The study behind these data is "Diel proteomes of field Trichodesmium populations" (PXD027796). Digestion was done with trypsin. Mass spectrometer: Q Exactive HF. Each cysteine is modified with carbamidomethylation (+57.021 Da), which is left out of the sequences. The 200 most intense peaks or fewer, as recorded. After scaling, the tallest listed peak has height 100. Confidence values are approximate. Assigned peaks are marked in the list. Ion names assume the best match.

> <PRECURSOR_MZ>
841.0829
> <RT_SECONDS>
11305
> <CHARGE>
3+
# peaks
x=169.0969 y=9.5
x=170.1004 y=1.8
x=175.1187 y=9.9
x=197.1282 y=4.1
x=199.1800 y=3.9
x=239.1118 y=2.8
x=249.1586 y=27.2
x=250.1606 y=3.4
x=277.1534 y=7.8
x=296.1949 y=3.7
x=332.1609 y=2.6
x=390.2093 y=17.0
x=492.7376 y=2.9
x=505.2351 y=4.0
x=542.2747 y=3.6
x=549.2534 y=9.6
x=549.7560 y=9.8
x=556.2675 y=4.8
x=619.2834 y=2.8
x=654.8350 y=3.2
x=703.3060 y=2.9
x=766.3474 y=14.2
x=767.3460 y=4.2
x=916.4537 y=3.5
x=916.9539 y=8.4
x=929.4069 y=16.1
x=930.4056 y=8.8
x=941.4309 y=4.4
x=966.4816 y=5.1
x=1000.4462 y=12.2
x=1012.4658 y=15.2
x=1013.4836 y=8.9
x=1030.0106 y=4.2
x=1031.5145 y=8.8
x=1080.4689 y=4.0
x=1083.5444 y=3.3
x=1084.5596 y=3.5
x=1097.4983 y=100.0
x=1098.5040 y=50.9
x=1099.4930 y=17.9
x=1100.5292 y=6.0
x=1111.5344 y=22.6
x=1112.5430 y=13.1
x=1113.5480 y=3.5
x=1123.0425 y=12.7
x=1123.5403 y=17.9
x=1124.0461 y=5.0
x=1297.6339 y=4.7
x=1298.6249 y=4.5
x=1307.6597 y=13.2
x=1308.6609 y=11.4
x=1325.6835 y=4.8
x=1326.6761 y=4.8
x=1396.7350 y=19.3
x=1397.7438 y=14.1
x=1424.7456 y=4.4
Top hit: unassigned